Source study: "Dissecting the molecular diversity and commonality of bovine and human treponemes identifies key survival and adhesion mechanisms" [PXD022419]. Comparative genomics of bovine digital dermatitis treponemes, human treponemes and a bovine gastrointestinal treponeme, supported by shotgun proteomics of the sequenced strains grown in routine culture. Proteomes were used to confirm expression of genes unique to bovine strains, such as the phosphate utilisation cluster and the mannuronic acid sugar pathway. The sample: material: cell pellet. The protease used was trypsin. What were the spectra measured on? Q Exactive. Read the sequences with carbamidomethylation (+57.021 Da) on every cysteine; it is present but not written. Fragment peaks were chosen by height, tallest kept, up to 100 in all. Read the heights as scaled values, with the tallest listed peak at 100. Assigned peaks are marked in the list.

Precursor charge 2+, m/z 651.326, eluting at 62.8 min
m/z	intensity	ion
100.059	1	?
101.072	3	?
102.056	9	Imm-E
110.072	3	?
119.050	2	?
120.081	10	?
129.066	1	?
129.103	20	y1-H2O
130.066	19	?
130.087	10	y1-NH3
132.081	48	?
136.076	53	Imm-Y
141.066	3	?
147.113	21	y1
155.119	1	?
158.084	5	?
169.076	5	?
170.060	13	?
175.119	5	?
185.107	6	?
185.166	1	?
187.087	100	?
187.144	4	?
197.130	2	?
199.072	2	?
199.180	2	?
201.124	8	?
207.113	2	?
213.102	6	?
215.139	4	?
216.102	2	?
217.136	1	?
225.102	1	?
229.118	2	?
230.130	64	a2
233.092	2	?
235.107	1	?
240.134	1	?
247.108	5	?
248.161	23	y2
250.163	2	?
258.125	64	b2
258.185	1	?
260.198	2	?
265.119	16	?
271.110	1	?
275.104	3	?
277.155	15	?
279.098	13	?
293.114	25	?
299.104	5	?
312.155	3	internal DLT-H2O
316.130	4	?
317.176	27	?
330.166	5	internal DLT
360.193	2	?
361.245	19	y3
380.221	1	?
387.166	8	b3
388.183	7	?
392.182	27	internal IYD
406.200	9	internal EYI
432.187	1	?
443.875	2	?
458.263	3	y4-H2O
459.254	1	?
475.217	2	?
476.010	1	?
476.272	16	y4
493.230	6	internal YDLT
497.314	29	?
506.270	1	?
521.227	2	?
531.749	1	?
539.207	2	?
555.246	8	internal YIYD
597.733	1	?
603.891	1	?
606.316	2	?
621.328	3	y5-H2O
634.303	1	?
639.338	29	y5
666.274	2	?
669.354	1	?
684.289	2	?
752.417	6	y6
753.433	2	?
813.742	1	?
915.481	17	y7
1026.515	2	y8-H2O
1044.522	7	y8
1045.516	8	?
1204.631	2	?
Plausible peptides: {"AWEYIYDLTK": "99%"}
Modified residues: none | Formula: C63H88N12O18 | Theoretical neutral mass: 1300.6340 Da | Explained intensity: 48% | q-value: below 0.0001 | Protein: ADP-ribosylglycohydrolase (HMPREF9195_01188, A0AA87NMG5) | Location: 3-12 | Order not shown by the fragments: A1-W2